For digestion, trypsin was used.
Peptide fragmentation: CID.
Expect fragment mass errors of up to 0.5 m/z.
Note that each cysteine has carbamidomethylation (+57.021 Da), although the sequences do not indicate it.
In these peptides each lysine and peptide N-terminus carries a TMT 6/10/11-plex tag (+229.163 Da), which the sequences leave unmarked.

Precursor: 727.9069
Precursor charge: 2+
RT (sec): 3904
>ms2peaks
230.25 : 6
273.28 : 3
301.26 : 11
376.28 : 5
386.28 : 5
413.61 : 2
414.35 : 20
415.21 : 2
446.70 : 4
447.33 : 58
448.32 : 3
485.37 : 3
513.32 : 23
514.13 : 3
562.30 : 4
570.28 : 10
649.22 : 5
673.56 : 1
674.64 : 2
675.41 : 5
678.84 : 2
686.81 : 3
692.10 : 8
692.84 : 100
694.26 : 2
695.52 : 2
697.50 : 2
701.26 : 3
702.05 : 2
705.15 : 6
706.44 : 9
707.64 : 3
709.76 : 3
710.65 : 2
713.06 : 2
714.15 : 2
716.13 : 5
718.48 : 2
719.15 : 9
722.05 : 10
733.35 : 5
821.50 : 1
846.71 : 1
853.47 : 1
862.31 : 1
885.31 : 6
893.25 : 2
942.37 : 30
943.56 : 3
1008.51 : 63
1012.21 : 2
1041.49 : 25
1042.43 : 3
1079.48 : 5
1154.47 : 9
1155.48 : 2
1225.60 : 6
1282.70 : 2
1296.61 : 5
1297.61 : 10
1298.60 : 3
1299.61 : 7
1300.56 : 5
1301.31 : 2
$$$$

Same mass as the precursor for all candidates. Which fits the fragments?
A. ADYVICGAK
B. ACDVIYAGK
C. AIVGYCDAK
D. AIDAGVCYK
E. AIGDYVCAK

C = AIVGYCDAK. The counts of b and y ions that match are 7 for A, 5 for B, 16 for C, 6 for D and 9 for E.

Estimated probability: 99%
Matched peaks:
1008.51,b7
447.33,y2
942.37,y6
1041.49,y7
513.32,b3
414.35,b2
301.26,b1
722.05,y4
570.28,b4
1154.47,y8
719.15,p-H2O²⁺
885.31,y5
386.28,a2
376.28,y1
733.35,b5
1079.48,b8
562.30,y3
1042.43,y7 iso1
485.37,a3
273.28,a1
514.13,b3 iso1
943.56,y6 iso1
448.32,y2 iso1
1155.48,y8 iso1
415.21,b2 iso1